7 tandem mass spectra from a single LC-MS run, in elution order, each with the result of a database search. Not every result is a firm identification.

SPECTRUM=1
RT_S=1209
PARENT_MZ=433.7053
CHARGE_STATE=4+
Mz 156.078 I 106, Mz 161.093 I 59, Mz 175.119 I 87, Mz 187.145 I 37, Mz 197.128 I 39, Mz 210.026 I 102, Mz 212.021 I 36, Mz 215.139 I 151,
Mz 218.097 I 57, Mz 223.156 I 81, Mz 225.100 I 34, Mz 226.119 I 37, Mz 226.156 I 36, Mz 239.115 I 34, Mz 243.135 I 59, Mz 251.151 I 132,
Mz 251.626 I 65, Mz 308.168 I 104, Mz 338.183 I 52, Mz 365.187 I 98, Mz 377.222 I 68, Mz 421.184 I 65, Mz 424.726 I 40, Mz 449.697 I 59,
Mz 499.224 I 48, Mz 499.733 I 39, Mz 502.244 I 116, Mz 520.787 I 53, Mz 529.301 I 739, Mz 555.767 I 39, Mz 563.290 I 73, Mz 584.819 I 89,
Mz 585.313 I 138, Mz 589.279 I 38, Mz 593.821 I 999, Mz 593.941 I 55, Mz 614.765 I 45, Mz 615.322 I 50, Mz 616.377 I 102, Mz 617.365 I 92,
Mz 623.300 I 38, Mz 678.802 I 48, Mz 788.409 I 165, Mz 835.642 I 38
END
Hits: {"INMQHTNYDIHSMK": "60%"}
Measured neutral mass: 1730.792 Da
Matched peaks:
365.187,y3
502.244,y4
251.626,y4(2+)
615.322,y5
308.168,y5(2+)
614.765,y10-17(2+)
678.802,y11-17(2+)

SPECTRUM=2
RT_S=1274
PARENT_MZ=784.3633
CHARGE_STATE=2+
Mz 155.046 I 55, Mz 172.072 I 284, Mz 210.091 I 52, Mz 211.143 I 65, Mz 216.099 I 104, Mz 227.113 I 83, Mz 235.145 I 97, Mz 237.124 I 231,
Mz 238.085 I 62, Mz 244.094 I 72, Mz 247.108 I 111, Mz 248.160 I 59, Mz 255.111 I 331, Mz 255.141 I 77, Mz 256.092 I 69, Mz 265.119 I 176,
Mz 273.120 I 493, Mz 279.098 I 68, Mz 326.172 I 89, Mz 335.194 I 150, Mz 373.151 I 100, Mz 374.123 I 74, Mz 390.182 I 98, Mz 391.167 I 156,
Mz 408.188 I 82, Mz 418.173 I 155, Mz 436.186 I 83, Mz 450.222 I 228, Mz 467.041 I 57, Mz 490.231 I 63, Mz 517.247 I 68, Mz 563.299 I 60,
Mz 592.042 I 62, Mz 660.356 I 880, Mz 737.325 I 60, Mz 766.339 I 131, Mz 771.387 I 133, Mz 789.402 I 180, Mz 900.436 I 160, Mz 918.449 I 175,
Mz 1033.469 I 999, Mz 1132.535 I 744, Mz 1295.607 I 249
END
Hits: {"GNTYVDEEPIDSTK": "99%"}
Mods: none
Intensity explained: 84%
Bonds covered: 11 of 13
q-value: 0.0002
Measured neutral mass: 1566.712 Da
Matched peaks:
248.160,y2
335.194,y3
450.222,y4
563.299,y5
660.356,y6
789.402,y7
918.449,y8
1033.469,y9
517.247,y9(2+)
1132.535,y10
1295.607,y11
172.072,b2
273.120,b3
436.186,b4
771.387,y7-18
900.436,y8-18
155.046,b2-17
255.111,b3-18
256.092,b3-17
418.173,b4-18
408.188,a4
211.143,PI internal
216.099,NT internal
237.124,TY-28 internal
247.108,TY-18 internal
265.119,TY internal
326.172,PID internal
374.123,DEE internal

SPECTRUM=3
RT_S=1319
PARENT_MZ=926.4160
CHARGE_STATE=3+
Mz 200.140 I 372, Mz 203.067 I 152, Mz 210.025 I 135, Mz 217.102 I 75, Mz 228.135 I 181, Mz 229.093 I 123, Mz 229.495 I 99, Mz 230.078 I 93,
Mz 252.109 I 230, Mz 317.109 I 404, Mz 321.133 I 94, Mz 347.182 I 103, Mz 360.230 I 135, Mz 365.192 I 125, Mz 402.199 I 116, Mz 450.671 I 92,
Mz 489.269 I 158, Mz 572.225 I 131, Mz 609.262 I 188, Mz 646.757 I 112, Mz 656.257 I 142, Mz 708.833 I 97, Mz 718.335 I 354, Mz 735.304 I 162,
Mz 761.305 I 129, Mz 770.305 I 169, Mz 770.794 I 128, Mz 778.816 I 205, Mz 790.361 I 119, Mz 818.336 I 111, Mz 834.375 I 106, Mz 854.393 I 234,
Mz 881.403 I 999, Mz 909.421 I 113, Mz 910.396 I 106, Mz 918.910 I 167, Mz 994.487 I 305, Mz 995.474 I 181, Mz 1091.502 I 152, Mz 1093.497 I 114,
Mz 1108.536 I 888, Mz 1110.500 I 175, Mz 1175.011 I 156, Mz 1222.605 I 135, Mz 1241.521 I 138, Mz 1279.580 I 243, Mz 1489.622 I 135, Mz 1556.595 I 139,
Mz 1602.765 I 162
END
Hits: {"SDNINEESHNTSNNINIYNDENVK": "90%"}
Mods: none
Intensity explained: 58%
Bonds covered: 10 of 23
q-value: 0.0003
Measured neutral mass: 2776.226 Da
Matched peaks:
360.230,y3
489.269,y4
718.335,y6
881.403,y7
994.487,y8
1108.536,y9
203.067,b2
317.109,b3
1241.521,b11
778.816,b14(2+)
1091.502,y9-17
1279.580,y22-17(2+)
656.257,b6-17
770.305,b14-17(2+)
200.140,NI-28 internal
228.135,NI internal
229.093,NN internal
230.078,DN internal
252.109,HN internal

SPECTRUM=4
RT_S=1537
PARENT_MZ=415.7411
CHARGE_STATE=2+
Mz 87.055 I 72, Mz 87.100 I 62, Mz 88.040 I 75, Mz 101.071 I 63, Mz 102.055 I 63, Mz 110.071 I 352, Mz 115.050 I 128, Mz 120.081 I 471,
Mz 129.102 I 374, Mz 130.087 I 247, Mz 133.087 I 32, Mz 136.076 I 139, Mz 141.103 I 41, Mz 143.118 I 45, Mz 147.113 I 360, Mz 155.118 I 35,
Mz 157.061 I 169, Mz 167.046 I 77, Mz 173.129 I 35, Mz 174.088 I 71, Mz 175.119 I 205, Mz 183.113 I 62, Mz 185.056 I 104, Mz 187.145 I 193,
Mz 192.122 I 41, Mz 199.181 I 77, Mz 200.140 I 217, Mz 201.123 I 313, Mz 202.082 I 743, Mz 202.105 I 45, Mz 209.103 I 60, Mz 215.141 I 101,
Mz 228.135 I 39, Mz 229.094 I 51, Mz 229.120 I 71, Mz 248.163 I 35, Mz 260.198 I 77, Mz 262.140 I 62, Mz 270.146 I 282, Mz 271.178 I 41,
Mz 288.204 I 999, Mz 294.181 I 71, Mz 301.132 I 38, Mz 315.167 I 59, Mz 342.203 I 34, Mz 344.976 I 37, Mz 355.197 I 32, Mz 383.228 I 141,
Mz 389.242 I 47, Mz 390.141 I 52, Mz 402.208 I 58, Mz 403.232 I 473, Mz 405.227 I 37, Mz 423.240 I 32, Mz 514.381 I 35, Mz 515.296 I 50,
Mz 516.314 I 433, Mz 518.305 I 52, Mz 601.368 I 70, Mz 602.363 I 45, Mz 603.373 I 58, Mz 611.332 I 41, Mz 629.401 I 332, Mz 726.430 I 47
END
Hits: {"SNIIDLR": "98%"}
Mods: none
Intensity explained: 40%
Bonds covered: 5 of 6
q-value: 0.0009
Measured neutral mass: 829.468 Da
Matched peaks:
175.119,y1
288.204,y2
403.232,y3
516.314,y4
629.401,y5
202.082,b2
315.167,b3
271.178,y2-17
185.056,b2-17
174.088,a2
342.203,IID internal
87.055,immonium N
88.040,immonium D

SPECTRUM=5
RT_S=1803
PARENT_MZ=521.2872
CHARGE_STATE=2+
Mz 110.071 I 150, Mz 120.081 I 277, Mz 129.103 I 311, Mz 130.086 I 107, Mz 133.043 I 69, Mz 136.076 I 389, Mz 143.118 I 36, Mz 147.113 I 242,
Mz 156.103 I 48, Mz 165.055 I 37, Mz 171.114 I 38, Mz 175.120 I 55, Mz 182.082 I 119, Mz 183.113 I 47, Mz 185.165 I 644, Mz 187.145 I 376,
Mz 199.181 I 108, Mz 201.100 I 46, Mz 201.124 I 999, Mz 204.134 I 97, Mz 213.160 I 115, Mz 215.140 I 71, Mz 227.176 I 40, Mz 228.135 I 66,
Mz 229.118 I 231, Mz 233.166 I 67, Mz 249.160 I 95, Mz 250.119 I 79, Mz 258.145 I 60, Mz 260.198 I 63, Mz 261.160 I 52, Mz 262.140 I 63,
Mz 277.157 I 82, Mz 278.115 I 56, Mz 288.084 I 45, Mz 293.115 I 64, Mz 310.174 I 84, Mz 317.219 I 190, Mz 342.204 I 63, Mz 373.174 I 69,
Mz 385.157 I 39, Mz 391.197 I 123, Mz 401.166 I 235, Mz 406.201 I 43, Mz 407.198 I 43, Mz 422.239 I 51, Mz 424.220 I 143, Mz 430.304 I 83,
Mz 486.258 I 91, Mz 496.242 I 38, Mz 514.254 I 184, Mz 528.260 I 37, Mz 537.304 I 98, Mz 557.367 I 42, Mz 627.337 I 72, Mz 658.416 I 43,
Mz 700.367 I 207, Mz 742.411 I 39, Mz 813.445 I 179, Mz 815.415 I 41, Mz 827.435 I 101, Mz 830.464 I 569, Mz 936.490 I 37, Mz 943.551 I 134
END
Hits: {"DIIYLNYK": "99%"}
Mods: none
Intensity explained: 37%
Bonds covered: 6 of 7
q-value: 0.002
Measured neutral mass: 1040.560 Da
Matched peaks:
147.113,y1
310.174,y2
424.220,y3
537.304,y4
700.367,y5
813.445,y6
229.118,b2
342.204,b3
129.103,y1-18
130.086,y1-17
201.124,a2
391.197,YLN internal
136.076,immonium Y
Likely also present: VLGDDIIIGK (2+, m/z 521.81): y2 204.134, b2 213.160, y3 317.219, y4 430.304, y6 658.416, y8 830.464, y9 943.551

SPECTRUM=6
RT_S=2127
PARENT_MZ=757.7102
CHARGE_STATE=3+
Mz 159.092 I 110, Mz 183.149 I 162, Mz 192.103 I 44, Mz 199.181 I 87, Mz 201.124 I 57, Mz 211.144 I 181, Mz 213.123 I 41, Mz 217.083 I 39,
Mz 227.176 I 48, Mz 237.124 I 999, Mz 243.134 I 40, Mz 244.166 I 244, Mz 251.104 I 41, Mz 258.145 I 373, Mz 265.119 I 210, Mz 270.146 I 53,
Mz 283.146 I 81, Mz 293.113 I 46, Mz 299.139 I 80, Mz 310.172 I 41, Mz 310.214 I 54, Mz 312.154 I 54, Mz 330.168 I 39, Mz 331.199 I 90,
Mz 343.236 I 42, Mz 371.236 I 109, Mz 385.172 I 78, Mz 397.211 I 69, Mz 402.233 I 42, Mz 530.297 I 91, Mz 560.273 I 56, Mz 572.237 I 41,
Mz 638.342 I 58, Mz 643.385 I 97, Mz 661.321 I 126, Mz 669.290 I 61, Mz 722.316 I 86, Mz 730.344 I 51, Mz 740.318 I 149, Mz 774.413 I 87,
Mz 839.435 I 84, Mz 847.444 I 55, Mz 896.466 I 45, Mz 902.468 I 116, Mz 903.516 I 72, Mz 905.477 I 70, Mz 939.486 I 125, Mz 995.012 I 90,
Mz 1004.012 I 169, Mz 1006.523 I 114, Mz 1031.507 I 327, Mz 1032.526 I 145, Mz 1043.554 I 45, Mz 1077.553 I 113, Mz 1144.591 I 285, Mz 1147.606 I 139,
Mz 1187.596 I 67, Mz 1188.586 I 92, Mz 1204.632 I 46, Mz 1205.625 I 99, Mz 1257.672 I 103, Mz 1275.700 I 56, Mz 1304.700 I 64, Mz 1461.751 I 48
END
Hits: {"TYESLESWKDEFLIQASPK": "99%"}
Mods: none
Intensity explained: 46%
Bonds covered: 12 of 18
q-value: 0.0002
Measured neutral mass: 2270.109 Da
Matched peaks:
244.166,y2
331.199,y3
402.233,y4
530.297,y5
643.385,y6
903.516,y8
1147.606,y10
1275.700,y11
638.342,y11(2+)
1461.751,y12
839.435,y14(2+)
939.486,y16(2+)
1004.012,y17(2+)
265.119,b2
1257.672,y11-18
995.012,y17-18(2+)
237.124,a2
199.181,LI-28 internal
201.124,SL internal
217.083,ES internal
227.176,LI internal
243.134,LE internal
293.113,YE internal
312.154,ESL-18 internal
330.168,ESL internal
159.092,immonium W
Likely also present: SGLLLEQITYSYK (2+, m/z 757.91): b3 258.145, y3 397.211, y4 560.273, y5 661.321, y7 902.468, y8 1031.507, y9 1144.591

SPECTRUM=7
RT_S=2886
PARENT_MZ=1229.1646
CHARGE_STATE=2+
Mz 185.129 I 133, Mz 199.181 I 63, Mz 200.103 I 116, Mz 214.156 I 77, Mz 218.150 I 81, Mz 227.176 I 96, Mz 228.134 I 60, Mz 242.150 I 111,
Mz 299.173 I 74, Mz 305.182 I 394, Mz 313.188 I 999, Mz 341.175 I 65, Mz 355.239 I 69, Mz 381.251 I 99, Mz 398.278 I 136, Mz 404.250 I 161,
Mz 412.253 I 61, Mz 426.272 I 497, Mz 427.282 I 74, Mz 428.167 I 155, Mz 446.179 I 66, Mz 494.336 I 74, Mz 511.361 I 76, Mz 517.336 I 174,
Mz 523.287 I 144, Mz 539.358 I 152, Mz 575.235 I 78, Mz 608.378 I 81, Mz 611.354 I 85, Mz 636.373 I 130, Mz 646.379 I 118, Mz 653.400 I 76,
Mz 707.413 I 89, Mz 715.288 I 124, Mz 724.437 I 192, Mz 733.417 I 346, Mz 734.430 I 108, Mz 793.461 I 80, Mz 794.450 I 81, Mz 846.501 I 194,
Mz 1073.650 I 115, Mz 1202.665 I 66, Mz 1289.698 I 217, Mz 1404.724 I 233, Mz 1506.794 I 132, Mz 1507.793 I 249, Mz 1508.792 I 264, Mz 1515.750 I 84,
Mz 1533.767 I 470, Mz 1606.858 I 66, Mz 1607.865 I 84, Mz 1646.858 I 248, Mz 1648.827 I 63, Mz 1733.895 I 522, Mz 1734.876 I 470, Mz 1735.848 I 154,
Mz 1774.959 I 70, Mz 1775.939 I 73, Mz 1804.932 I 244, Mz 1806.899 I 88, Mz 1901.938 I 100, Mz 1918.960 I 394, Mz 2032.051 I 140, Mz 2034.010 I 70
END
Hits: {"LAQLLNASIEDSENLLSELVSAK": "99%"}
Mods: none
Intensity explained: 70%
Bonds covered: 18 of 22
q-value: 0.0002
Measured neutral mass: 2456.315 Da
Matched peaks:
218.150,y2
305.182,y3
404.250,y4
517.336,y5
646.379,y6
733.417,y7
846.501,y8
1202.665,y11
1289.698,y12
1404.724,y13
1533.767,y14
1646.858,y15
1733.895,y16
1804.932,y17
1918.960,y18
2032.051,y19
185.129,b2
313.188,b3
426.272,b4
539.358,b5
653.400,b6
724.437,b7
1515.750,y14-18
1901.938,y18-17
636.373,b6-17
707.413,b7-17
793.461,b8-18
398.278,a4
511.361,a5
199.181,LL-28 internal
200.103,AQ internal
214.156,QL-28 internal
227.176,LL internal
228.134,LN internal
242.150,QL internal
299.173,LNA internal
412.253,LLNA internal

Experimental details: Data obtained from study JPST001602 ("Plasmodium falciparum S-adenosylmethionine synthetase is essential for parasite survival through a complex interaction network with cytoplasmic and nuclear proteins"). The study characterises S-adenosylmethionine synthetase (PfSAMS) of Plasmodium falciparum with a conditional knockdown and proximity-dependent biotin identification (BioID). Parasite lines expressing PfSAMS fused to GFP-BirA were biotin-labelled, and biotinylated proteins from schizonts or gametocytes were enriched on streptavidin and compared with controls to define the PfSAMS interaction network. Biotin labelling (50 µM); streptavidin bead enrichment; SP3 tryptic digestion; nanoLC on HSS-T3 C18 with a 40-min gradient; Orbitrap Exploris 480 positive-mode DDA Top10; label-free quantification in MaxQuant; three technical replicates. Experimental condition: organism: Plasmodium falciparum; strain: NF54; extract: streptavidin pull-down of biotinylated proteins; method: nanoLC-MS/MS Orbitrap Exploris 480 DDA positive mode. The peptides result from digestion with trypsin. Method used for fragmentation: HCD.